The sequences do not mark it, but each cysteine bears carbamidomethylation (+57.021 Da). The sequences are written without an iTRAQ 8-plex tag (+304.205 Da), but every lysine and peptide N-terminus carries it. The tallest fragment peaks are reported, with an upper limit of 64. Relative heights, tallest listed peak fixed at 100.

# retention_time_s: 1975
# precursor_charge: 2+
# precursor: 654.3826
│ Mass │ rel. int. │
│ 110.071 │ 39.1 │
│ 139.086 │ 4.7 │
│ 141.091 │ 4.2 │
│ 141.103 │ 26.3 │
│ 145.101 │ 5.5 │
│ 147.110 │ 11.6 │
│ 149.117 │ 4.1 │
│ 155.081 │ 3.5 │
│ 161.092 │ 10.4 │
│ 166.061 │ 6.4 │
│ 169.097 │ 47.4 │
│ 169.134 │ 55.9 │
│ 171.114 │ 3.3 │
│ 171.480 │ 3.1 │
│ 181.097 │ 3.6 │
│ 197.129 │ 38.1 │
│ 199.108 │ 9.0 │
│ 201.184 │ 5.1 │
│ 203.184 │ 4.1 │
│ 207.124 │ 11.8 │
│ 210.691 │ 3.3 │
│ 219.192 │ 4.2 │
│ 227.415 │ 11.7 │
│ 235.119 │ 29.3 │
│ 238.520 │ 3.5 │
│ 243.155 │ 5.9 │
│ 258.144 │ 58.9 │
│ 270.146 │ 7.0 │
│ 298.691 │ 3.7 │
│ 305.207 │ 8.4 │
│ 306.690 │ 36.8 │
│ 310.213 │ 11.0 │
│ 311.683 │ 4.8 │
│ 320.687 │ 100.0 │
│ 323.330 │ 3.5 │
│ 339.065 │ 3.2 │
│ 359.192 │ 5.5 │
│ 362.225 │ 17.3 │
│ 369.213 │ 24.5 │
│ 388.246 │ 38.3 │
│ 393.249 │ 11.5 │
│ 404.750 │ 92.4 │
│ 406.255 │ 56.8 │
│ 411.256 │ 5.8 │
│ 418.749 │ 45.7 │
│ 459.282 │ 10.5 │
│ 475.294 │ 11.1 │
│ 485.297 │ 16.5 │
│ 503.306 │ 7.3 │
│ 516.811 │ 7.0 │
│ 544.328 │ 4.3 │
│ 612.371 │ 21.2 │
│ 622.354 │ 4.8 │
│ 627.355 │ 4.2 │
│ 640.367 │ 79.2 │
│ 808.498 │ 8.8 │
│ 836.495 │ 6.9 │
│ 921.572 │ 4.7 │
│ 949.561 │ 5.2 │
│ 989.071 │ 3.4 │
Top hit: TPHPVLTPAA 99%
Theoretical neutral mass: 1306.7552 Da
Share of listed intensity explained: 38%
Specificity: one end was not made by the enzyme
Peak labels:
ion	m/z
b3	640.367
y3	258.144
b1	406.255
b5(2+)	418.749
immonium H	110.071
a3	612.371
b2-H2O	485.297
b6(2+)	475.294
internal PVL	310.213
y2	161.092
a5	808.498
b2	503.306
internal TPA	270.146
b7-H2O(2+)	516.811
b5	836.495
internal PVLT	411.256
y4	359.192
b6	949.561
b3-H2O	622.354

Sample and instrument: Sampled organism(s): Capra hircus. Sample conditions: strain: Anhui white goat; material: ovary; itraq mix: prepubertal and pubertal ovaries. Peptides were produced with trypsin as the protease. The experiment used Q Exactive HF as its mass spectrometer.